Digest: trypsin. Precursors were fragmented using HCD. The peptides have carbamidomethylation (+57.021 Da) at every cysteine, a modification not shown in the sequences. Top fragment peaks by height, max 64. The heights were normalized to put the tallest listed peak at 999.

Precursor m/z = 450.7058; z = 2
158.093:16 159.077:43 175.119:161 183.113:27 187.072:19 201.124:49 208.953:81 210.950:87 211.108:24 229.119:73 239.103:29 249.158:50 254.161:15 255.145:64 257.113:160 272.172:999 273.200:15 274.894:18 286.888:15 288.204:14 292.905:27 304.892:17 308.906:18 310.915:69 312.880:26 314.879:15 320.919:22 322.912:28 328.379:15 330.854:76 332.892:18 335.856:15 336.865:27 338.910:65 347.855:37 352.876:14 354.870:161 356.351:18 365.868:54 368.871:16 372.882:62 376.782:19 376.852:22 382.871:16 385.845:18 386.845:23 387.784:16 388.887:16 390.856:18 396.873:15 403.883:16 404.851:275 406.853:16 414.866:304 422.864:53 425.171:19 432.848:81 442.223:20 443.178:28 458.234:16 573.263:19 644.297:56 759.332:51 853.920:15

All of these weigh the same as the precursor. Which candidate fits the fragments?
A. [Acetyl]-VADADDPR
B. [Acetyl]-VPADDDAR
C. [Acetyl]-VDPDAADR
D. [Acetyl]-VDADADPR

Answer D: [Acetyl]-VDADADPR. Matching the b and y ions to the spectrum gives 4 for A, 2 for B, 4 for C and 8 for D.

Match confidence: 99%
Marked peaks: y1-NH3 (158.093), DA-CO internal (159.077), y1 (175.119), DA internal (187.072), a2 (229.119), b2-H2O (239.103), y2-H2O (254.161), y2-NH3 (255.145), b2 (257.113), y2 (272.172), b4-H2O (425.171), b4 (443.178), y4 (458.234), y5 (573.263), y6 (644.297), y7 (759.332)